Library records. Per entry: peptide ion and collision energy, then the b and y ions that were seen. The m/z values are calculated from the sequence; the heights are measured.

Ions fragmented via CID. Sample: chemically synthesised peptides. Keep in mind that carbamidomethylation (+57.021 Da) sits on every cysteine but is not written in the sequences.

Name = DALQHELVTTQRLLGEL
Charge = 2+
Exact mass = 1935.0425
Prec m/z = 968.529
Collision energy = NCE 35
300.155: 2 <b3>
318.166: 1 <y3>
428.214: 1 <b4>
431.250: 1 <y4>
465.274: 1 <y8++>
504.261: 1 <b9++>
544.334: 2 <y5>
565.273: 11 <b5>
565.332: 11 <y10++>
686.396: 1 <y12++>
694.315: 27 <b6>
696.865: 9 <b12++>
700.435: 11 <y6>
753.407: 47 <b13++>
754.925: 18 <y13++>
807.400: 27 <b7>
809.949: 100 <b14++>
818.954: 3 <y14++>
828.494: 10 <y7>
838.460: 29 <b15++>
875.497: 10 <y15++>
902.981: 88 <b16++>
906.468: 45 <b8>
911.015: 31 <y16++>
929.541: 22 <y8>
1007.516: 6 <b9>
1030.589: 63 <y9>
1108.563: 2 <b10>
1129.658: 34 <y10>
1236.622: 4 <b11>
1242.742: 33 <y11>
1371.784: 24 <y12>
1392.723: 4 <b12>
1505.807: 2 <b13>
1508.843: 17 <y13>
1618.891: 1 <b14>
1636.902: 2 <y14>
1675.913: 1 <b15>
1749.986: 1 <y15>
$$$$

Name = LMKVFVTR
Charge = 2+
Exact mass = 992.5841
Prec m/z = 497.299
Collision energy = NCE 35
175.119: 3 <y1>
245.132: 5 <b2>
276.167: 4 <y2>
310.185: 2 <b5++>
311.190: 1 <y5++>
373.227: 12 <b3>
375.235: 100 <y3>
375.237: 100 <y6++>
410.243: 1 <b7++>
440.757: 25 <y7++>
472.295: 35 <b4>
522.303: 76 <y4>
619.364: 5 <b5>
621.372: 79 <y5>
718.432: 4 <b6>
749.467: 46 <y6>
819.480: 3 <b7>
880.507: 4 <y7>
$$$$

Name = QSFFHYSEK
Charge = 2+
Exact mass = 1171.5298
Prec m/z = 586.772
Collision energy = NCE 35
216.098: 15 <b2>
276.155: 11 <y2>
324.150: 1 <b5++>
332.158: 6 <y5++>
363.166: 58 <b3>
363.187: 58 <y3>
405.682: 27 <b6++>
405.693: 27 <y6++>
479.227: 39 <y7++>
510.235: 10 <b4>
513.719: 15 <b8++>
522.743: 29 <y8++>
526.251: 96 <y4>
647.294: 16 <b5>
663.310: 100 <y5>
810.357: 76 <b6>
810.378: 76 <y6>
897.389: 6 <b7>
957.446: 76 <y7>
1026.432: 29 <b8>
1044.479: 17 <y8>
$$$$

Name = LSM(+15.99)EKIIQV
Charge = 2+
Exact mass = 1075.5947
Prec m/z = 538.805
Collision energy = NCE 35
201.123: 3 <b2>
246.145: 16 <y2>
303.152: 1 <b5++>
348.159: 1 <b3>
359.229: 8 <y3>
365.229: 1 <y6++>
416.236: 4 <b7++>
438.747: 16 <y7++>
472.313: 7 <y4>
477.201: 6 <b4>
480.265: 100 <b8++>
482.263: 8 <y8++>
600.408: 4 <y5>
605.296: 7 <b5>
718.380: 18 <b6>
729.451: 8 <y6>
831.464: 58 <b7>
876.486: 10 <y7>
959.523: 9 <b8>
963.518: 2 <y8>
$$$$

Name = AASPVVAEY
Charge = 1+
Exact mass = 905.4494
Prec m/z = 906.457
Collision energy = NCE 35
311.124: 2 <y2>
327.166: 1 <b4>
382.161: 1 <y3>
426.235: 10 <b5>
481.229: 8 <y4>
525.303: 42 <b6>
580.298: 1 <y5>
596.340: 38 <b7>
677.350: 62 <y6>
725.383: 100 <b8>
764.383: 26 <y7>
835.420: 1 <y8>
$$$$

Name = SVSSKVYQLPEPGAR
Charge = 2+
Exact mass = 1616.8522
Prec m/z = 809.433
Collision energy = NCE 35
246.156: 1 <y2>
274.140: 1 <b3>
303.178: 5 <y3>
361.172: 2 <b4>
370.208: 1 <y7++>
376.203: 1 <b7++>
400.230: 44 <y4>
434.238: 1 <y8++>
440.232: 1 <b8++>
489.267: 8 <b5>
529.273: 3 <y5>
545.301: 1 <b10++>
565.304: 3 <y10++>
588.335: 30 <b6>
626.326: 100 <y6>
629.351: 9 <y11++>
658.348: 1 <b12++>
672.867: 10 <y12++>
716.383: 32 <y13++>
722.378: 2 <b14++>
739.410: 43 <y7>
751.398: 13 <b7>
765.917: 3 <y14++>
867.468: 29 <y8>
879.457: 13 <b8>
992.541: 45 <b9>
1030.532: 92 <y9>
1089.594: 2 <b10>
1129.600: 58 <y10>
1218.636: 29 <b11>
1257.695: 5 <y11>
1315.689: 1 <b12>
1344.727: 2 <y12>
1372.711: 1 <b13>
1431.759: 3 <y13>
1443.748: 3 <b14>
$$$$

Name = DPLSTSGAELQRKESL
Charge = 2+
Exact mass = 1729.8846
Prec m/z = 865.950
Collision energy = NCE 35
326.171: 2 <b3>
348.177: 1 <y3>
413.203: 1 <b4>
476.271: 2 <y4>
501.783: 1 <y8++>
514.251: 1 <b5>
537.301: 1 <y9++>
601.283: 1 <b6>
609.328: 2 <y11++>
628.318: 1 <b12++>
632.373: 4 <y5>
658.304: 2 <b7>
659.852: 2 <y12++>
692.365: 2 <b13++>
703.368: 8 <y13++>
729.341: 3 <b8>
756.886: 12 <b14++>
759.910: 4 <y14++>
760.431: 4 <y6>
800.402: 19 <b15++>
808.436: 100 <y15++>
858.384: 2 <b9>
873.515: 4 <y7>
971.468: 2 <b10>
1002.558: 5 <y8>
1073.595: 2 <y9>
1099.527: 1 <b11>
1130.616: 5 <y10>
1217.648: 5 <y11>
1255.628: 2 <b12>
1318.696: 2 <y12>
1383.723: 1 <b13>
1405.728: 3 <y13>
1512.765: 1 <b14>
1518.812: 1 <y14>
1599.797: 1 <b15>
$$$$

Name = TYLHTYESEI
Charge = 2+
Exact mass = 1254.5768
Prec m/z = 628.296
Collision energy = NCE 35
261.145: 2 <y2>
265.118: 3 <b2>
348.177: 8 <y3>
378.202: 1 <b3>
390.190: 1 <b6++>
439.698: 1 <y7++>
454.711: 2 <b7++>
477.219: 3 <y4>
496.240: 1 <y8++>
498.227: 5 <b8++>
515.261: 5 <b4>
562.748: 100 <b9++>
577.772: 1 <y9++>
616.309: 3 <b5>
640.282: 2 <y5>
741.330: 3 <y6>
779.372: 8 <b6>
878.389: 3 <y7>
908.415: 33 <b7>
991.473: 11 <y8>
995.447: 18 <b8>
1124.490: 48 <b9>
1154.536: 1 <y9>
$$$$

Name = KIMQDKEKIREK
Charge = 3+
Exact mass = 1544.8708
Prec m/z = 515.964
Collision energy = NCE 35
187.117: 1 <b3++>
242.186: 1 <b2>
273.174: 1 <y4++>
276.155: 1 <y2>
337.221: 4 <y5++>
373.227: 1 <b3>
401.743: 8 <y6++>
432.257: 3 <y3>
437.229: 2 <b7++>
465.790: 49 <y7++>
501.276: 8 <b8++>
501.285: 8 <b4>
545.341: 10 <y4>
557.818: 1 <b9++>
587.333: 7 <y9++>
616.312: 17 <b5>
652.853: 91 <y10++>
673.436: 7 <y5>
700.390: 36 <b11++>
709.395: 100 <y11++>
744.407: 2 <b6>
802.478: 4 <y6>
873.450: 2 <b7>
930.573: 2 <y7>
1045.600: 1 <y8>
$$$$